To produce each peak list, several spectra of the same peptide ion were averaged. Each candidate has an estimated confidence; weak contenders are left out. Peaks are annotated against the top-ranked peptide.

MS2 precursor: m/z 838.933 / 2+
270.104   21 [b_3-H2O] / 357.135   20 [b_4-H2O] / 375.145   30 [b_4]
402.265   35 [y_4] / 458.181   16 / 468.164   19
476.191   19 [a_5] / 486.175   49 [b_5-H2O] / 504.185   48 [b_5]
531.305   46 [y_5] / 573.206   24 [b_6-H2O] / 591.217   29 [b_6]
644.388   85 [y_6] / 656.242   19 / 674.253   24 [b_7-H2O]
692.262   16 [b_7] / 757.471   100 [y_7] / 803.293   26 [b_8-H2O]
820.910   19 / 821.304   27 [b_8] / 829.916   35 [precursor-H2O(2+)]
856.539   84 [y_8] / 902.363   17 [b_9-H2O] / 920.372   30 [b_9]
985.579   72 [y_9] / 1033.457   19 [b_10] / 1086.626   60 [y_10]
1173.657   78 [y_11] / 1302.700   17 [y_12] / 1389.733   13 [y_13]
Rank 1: ATDSESTEVILEAALK, near certain, 99%
Mods: none | Elemental formula: C71H121N17O29 | Theoretical neutral mass: 1675.8516 Da | Explained intensity: 93% | Cleavages seen: 10 of 15

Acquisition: Derived from Zea mays. Fragmentation was carried out by CID.